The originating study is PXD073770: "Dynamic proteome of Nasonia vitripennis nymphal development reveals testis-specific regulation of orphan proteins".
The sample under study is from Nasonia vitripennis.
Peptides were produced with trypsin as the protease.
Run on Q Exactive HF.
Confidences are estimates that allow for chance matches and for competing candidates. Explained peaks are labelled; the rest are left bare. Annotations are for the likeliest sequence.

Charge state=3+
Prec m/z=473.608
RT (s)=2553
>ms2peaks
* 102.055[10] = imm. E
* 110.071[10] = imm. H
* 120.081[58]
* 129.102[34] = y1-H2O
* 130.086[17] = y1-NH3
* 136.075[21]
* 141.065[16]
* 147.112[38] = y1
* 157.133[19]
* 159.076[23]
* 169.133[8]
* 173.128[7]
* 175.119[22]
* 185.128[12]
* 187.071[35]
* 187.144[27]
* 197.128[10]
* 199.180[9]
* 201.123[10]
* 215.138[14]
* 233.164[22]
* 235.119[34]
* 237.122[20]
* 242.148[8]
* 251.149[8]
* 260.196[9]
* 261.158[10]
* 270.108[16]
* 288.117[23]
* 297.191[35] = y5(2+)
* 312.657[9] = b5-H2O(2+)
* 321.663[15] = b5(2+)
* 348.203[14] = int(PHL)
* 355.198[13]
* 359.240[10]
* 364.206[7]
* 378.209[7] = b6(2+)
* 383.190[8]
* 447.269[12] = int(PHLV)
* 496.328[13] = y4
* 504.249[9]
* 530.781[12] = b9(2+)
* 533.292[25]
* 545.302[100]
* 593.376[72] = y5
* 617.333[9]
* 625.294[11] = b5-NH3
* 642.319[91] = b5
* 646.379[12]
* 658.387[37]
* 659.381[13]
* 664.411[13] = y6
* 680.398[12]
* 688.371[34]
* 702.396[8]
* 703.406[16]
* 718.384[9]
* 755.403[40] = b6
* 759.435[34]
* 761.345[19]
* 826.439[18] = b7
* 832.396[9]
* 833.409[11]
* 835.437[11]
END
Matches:
- QRIEDLAPHLVK (prob. 98%)
Mods: none
Theoretical neutral mass: 1417.8041 Da
Explained intensity: 36%
Backbone bonds with an ion: 6 of 11